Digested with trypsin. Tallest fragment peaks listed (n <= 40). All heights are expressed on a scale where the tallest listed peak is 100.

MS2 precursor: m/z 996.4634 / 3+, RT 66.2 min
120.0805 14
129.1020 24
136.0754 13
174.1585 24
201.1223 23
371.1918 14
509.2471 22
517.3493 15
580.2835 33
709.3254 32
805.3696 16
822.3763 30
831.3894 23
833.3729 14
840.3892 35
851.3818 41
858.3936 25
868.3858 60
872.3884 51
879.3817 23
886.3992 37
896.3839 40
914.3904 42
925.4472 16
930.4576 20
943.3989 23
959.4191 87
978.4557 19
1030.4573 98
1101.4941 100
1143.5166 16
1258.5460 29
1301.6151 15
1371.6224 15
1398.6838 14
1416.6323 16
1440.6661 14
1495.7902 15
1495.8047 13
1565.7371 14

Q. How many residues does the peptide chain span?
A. 29 residues in total.

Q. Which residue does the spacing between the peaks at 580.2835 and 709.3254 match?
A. Here the gap is 129.0419, a match for glutamate (E) with its residue mass of 129.0426.

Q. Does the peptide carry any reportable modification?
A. Yes, it carries deamidation on N10.

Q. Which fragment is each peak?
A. y4 509.2471, y5 580.2835, y6 709.3254, y7 872.3884, y8 959.4191, y9 1030.4573, y10 1101.4941, y12 1301.6151, y13 1416.6323, b2 201.1223, b9 858.3936, b12 1143.5166, b13 1258.5460, b14 1371.6224, b4-18 371.1918, imm Y 136.0754

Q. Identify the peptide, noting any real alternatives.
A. LSSTPEDAGN[Deamidated]GIDISLDSLAASYEAGNYR
Confidence: very likely, 90%
Other possibilities: none found

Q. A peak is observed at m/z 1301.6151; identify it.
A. The signal at m/z 1301.6151 is annotated y12: the last 12 residues (SLAASYEAGNYR), charge 1+.

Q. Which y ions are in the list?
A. y4, y5, y6, y7, y8, y9, y10, y12 and y13.